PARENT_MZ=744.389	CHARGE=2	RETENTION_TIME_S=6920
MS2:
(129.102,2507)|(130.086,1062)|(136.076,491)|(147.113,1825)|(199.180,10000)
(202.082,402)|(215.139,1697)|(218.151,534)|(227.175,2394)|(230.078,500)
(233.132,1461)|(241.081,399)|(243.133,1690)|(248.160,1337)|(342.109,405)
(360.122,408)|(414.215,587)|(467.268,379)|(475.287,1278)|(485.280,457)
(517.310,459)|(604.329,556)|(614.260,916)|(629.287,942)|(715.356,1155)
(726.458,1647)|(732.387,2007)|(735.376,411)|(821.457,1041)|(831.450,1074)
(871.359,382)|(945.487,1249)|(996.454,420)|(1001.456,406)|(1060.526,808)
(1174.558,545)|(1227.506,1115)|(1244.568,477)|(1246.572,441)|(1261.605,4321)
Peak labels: 147.113 (y1); 248.160 (y2); 475.287 (y4); 604.329 (y5); 732.387 (y6); 831.450 (y7); 1060.526 (y9); 1174.558 (y10); 1261.605 (y11); 227.175 (b2); 129.102 (y1-H2O); 130.086 (y1-NH3); 715.356 (y6-NH3); 1244.568 (y11-NH3); 996.454 (b9-NH3); 199.180 (a2); 735.376 (precursor-H2O²⁺); 202.082 (SN internal); 215.139 (LT internal); 230.078 (ND internal)
Plausible peptides:
#1 LISNDNVQENLTK, probability 99%
PTMs: none | Formula: C62H106N18O24 | Calculated monoisotopic mass: 1486.7627 Da | Explained intensity: 69% | Cleavages seen: 9 of 12 | Residues whose order the peaks leave open: D5-N6, N10-L11

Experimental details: Species: Trichoplax sp. H2. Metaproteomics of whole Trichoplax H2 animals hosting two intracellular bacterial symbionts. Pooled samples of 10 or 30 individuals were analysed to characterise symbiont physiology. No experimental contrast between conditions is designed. The sample: material: whole animals. The proteins had been digested by trypsin. Spectra were recorded on Q Exactive using HCD fragmentation.